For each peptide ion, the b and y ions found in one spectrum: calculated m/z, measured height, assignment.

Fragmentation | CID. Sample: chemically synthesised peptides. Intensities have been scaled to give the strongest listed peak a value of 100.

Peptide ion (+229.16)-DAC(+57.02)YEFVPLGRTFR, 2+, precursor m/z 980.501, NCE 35
```
345.197, 2 b1
546.819, 2 y9^2
576.265, 2 b3
692.872, 1 y11^2
739.328, 2 b4
808.406, 100 y13^2
846.494, 5 y7
868.371, 6 b5
893.445, 5 b13^2
945.563, 2 y8
1015.439, 4 b6
1092.631, 5 y9
1114.508, 7 b7
1537.767, 1 b11
1615.805, 2 y13
1785.883, 2 b13
```

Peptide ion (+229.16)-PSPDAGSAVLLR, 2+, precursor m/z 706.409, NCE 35
```
288.203, 1 y2
401.287, 2 y3
414.255, 18 b2
500.355, 2 y4
571.393, 3 y5
626.335, 83 b4
658.425, 2 y6
697.372, 21 b5
715.446, 4 y7
754.393, 3 b6
786.483, 100 y8
841.425, 4 b7
901.510, 3 y9
912.462, 18 b8
998.563, 34 y10
1011.531, 21 b9
1085.595, 8 y11
1124.615, 14 b10
1237.699, 16 b11
```

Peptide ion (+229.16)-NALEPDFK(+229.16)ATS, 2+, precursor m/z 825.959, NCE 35
```
344.213, 14 b1
415.250, 26 b2
449.248, 3 y6^2
497.774, 2 y7^2
528.334, 33 b3
562.295, 2 y8^2
618.837, 2 y9^2
635.393, 7 y4
654.356, 16 y10^2
657.377, 92 b4
687.395, 36 b8^2
722.914, 34 b9^2
754.430, 12 b5
773.438, 36 b10^2
782.461, 92 y5
869.457, 52 b6
897.488, 3 y6
994.541, 100 y7
1016.525, 6 b7
1123.583, 19 y8
1236.667, 14 y9
1307.704, 10 y10
```

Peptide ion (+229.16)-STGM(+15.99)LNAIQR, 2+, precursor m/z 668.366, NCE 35
```
303.178, 7 y2
317.202, 23 b1
416.262, 11 y3
418.250, 14 b2
431.234, 1 y7^2
475.271, 13 b3
487.299, 16 y4
601.342, 100 y5
714.426, 12 y6
735.391, 11 b5
849.434, 16 b6
861.461, 4 y7
918.483, 19 y8
920.471, 29 b7
1019.530, 28 y9
1033.555, 44 b8
1161.614, 43 b9
```

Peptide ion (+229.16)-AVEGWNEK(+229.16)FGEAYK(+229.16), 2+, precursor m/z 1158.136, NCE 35
```
376.276, 21 y1
400.276, 13 b2
529.318, 40 b3
539.339, 28 y2
586.340, 20 b4
610.376, 47 y3
650.887, 10 y7^2
686.885, 4 b8^2
715.408, 7 y8^2
739.419, 10 y4
760.419, 8 b9^2
772.419, 33 b5
788.930, 4 b10^2
796.440, 62 y5
853.451, 40 b11^2
865.469, 13 y10^2
886.462, 30 b6
888.970, 51 b12^2
893.980, 100 y11^2
943.509, 63 y6
958.501, 28 y12^2
970.501, 35 b13^2
1008.036, 51 y13^2
1015.505, 60 b7
1300.767, 67 y7
1372.763, 35 b8
1429.809, 24 y8
1519.831, 35 b9
1543.852, 32 y9
1576.852, 7 b10
1705.895, 48 b11
1729.931, 5 y10
1776.932, 19 b12
1786.953, 40 y11
1915.995, 23 y12
1939.995, 27 b13
```

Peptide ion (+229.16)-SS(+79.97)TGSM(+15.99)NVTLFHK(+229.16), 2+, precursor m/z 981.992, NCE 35
```
317.202, 2 b1
376.276, 100 y1
484.201, 13 b2
487.305, 13 y6^2
513.335, 27 y2
544.327, 4 y7^2
585.248, 2 b3
617.844, 2 y8^2
642.270, 4 b4
660.403, 31 y3
661.360, 7 y9^2
689.871, 2 y10^2
729.302, 6 b5
740.395, 5 y11^2
773.487, 15 y4
794.357, 20 b12^2
823.894, 20 y12^2
874.535, 40 y5
876.337, 6 b6
973.603, 15 y6
990.380, 1 b7
1087.646, 14 y7
1089.448, 13 b8
1234.682, 6 y8
1303.580, 5 b10
1321.714, 3 y9
1378.735, 6 y10
1450.649, 6 b11
1479.783, 11 y11
1587.708, 10 b12
1646.781, 3 y12
```

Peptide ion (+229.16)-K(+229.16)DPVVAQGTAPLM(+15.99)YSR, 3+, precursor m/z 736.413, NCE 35
```
351.731, 100 b2^2
391.697, 2 y6^2
400.258, 2 b3^2
449.792, 14 b4^2
499.326, 25 b5^2
534.845, 20 b6^2
598.874, 20 b7^2
627.385, 9 b8^2
677.908, 14 b9^2
702.455, 7 b2
704.866, 20 y13^2
713.427, 18 b10^2
782.387, 18 y6
818.495, 2 b12^2
853.424, 7 y7
898.576, 2 b4
954.471, 5 y8
997.645, 5 b5
1011.493, 14 y9
1068.682, 5 b6
1139.551, 5 y10
1210.589, 7 y11
1309.657, 2 y12
1505.778, 18 y14
```

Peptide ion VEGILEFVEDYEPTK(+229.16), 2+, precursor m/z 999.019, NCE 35
```
376.276, 34 y1
477.323, 7 y2
512.308, 3 b5
574.376, 100 y3
605.314, 3 y8^2
641.350, 10 b6
703.419, 45 y4
743.369, 3 y10^2
788.419, 14 b7
799.911, 7 y11^2
856.453, 3 y12^2
866.482, 38 y5
884.964, 14 y13^2
887.487, 24 b8
949.485, 17 y14^2
981.509, 79 y6
1016.530, 7 b9
1110.552, 66 y7
1131.557, 14 b10
1209.620, 34 y8
1294.620, 24 b11
1356.688, 28 y9
1423.663, 45 b12
1485.731, 10 y10
1598.815, 7 y11
1621.763, 10 b14
1768.921, 3 y13
```

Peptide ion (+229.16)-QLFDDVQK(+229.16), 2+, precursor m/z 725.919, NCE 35
```
358.229, 34 b1
376.276, 20 y1
471.313, 25 b2
504.334, 15 y2
603.403, 87 y3
618.381, 19 b3
718.430, 36 y4
733.408, 48 b4
833.457, 21 y5
848.435, 100 b5
947.504, 10 b6
980.525, 39 y6
1075.562, 13 b7
1093.609, 40 y7
```

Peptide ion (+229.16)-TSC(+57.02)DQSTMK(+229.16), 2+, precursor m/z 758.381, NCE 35
```
331.218, 7 b1
376.276, 17 y1
412.231, 1 y5^2
418.250, 6 b2
469.744, 2 y6^2
507.316, 17 y2
608.364, 12 y3
693.307, 100 b4
695.396, 17 y4
821.366, 7 b5
823.455, 62 y5
908.398, 9 b6
938.481, 7 y6
1009.446, 13 b7
1098.512, 9 y7
1140.486, 18 b8
1185.544, 23 y8
```

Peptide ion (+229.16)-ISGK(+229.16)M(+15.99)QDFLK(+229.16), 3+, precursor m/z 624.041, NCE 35
```
343.254, 18 b1
376.276, 24 y1
422.786, 10 b4^2
430.286, 5 b2
487.308, 2 b3
489.360, 12 y2
496.304, 8 b5^2
513.778, 2 y6^2
560.333, 11 b6^2
617.847, 48 b7^2
636.428, 100 y3
691.381, 14 b8^2
692.407, 2 y7^2
720.918, 8 y8^2
747.923, 9 b9^2
751.455, 10 y4
764.434, 54 y9^2
879.514, 4 y5
```

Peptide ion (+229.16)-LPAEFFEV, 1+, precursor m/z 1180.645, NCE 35
```
343.254, 9 b1
440.307, 2 b2
511.344, 8 b3
541.266, 2 y4
640.387, 39 b4
670.308, 2 y5
787.455, 48 b5
838.398, 64 y7
934.524, 56 b6
1063.566, 100 b7
```

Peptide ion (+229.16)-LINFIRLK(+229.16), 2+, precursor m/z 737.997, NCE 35
```
343.254, 76 b1
376.276, 50 y1
379.776, 1 y4^2
453.310, 5 y5^2
456.338, 39 b2
489.360, 49 y2
493.821, 31 b6^2
510.332, 7 y6^2
550.363, 14 b7^2
566.874, 16 y7^2
570.381, 45 b3
645.461, 26 y3
717.450, 60 b4
758.545, 25 y4
830.534, 27 b5
905.613, 31 y5
986.635, 35 b6
1019.656, 90 y6
1099.719, 25 b7
1132.740, 100 y7
```